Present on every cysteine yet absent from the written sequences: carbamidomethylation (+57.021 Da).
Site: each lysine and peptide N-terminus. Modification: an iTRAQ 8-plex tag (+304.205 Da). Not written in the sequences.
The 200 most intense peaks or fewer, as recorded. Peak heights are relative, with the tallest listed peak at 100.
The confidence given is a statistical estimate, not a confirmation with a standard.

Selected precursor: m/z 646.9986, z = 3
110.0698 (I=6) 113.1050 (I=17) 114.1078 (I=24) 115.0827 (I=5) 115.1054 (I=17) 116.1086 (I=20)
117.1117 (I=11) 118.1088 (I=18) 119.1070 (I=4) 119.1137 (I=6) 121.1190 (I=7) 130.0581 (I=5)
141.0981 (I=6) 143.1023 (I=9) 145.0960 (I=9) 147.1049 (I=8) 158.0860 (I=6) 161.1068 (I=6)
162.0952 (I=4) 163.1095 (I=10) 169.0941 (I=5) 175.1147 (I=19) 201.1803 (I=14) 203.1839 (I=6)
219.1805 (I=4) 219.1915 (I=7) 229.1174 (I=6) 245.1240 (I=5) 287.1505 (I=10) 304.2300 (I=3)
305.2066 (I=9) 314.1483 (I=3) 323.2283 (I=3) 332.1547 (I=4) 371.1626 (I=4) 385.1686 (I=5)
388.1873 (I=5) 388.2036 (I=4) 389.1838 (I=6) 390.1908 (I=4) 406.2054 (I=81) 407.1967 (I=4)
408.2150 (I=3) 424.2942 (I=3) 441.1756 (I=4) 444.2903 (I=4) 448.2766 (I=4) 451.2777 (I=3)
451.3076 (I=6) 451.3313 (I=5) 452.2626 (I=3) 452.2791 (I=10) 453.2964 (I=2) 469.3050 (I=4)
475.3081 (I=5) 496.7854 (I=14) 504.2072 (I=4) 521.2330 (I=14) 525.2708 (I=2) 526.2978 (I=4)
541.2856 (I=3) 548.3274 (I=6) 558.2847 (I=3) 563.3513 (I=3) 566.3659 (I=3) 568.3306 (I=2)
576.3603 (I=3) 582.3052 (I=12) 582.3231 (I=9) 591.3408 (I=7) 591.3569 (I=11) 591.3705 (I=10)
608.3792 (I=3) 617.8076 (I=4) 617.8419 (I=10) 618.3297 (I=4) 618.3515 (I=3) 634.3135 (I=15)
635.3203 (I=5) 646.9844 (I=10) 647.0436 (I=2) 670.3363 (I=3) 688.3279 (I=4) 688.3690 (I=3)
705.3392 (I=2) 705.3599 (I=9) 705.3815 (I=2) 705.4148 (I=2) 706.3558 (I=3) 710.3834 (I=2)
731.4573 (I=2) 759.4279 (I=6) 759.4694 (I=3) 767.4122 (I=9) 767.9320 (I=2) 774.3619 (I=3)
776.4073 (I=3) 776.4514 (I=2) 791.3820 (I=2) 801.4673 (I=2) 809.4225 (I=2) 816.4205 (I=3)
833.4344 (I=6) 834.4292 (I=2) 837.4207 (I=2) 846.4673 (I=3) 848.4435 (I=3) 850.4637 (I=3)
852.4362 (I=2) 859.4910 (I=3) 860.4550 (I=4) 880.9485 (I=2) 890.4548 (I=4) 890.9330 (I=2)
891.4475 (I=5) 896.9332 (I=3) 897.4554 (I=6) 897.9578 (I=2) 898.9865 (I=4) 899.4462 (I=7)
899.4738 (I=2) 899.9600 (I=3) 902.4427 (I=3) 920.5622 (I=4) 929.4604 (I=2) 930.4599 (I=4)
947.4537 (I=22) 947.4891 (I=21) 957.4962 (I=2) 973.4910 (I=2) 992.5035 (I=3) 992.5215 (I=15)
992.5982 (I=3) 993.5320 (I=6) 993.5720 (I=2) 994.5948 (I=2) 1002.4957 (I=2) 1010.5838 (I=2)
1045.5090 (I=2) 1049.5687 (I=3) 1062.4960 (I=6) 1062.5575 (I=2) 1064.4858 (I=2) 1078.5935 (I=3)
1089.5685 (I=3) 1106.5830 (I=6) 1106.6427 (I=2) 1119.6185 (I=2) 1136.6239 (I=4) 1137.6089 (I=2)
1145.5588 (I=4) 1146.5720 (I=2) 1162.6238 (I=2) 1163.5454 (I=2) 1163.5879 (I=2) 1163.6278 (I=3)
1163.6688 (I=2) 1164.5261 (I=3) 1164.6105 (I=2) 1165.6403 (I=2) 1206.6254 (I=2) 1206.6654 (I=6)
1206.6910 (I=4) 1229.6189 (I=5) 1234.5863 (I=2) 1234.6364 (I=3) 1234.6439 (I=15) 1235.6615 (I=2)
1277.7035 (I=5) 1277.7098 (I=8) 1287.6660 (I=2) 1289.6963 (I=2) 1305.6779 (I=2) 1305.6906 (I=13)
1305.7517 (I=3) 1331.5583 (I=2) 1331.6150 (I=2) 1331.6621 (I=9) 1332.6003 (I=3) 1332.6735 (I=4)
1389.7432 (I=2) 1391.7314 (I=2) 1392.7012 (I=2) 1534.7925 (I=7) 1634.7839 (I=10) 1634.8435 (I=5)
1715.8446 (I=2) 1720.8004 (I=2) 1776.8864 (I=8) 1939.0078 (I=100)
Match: FRPATDGGGAALDGSSR [99%]
PTMs: only the fixed ones; Chemical formula: C74[13C]7H131N26[15N]O28; Calculated monoisotopic mass: 1937.9862 Da; Error: -6.3 ppm; Share of listed intensity explained: 45%; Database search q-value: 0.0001; Measured neutral mass: 1937.974 Da
Matched peaks: tag reporter (113.1050) | tag reporter (114.1078) | tag reporter (115.1054) | tag reporter (116.1086) | tag reporter (117.1117) | tag reporter (118.1088) | tag reporter (119.1070) | tag reporter (119.1137) | tag reporter (121.1190) | y2-NH3 (245.1240) | y3-NH3 (332.1547) | y4-H2O (388.1873) | y4-NH3 (389.1838) | y4 (406.2054) | a1 (424.2942) | b1 (452.2791) | b6^2 (496.7854) | y5-NH3 (504.2072) | y5 (521.2330) | b9^2 (582.3052) | b2-NH3 (591.3569) | b2 (608.3792) | y6 (634.3135) | y6 M+1 (635.3203) | y7-NH3 (688.3279) | y7 (705.3599) | b13^2 (767.4122) | y11-H2O (929.4604) | y11 (947.4537) | b7 (1049.5687) | y12 (1062.4960) | a8 (1078.5935) | b8-NH3 (1089.5685) | b8 (1106.5830) | y13 (1163.5454) | b9 (1163.6278) | y14 (1234.5863) | b10 (1234.6439) | b11-H2O (1287.6660) | b11 (1305.6906) | y15 (1331.6150) | parent (1939.0078)

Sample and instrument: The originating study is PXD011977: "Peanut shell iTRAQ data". organism=Arachis hypogaea. Recorded for this sample: run type: fraction series; material: shell; extract: high-pH reversed-phase peptide fraction; itraq channels: mixed treatment conditions. Cleavage enzyme: trypsin. The data come from TripleTOF 5600.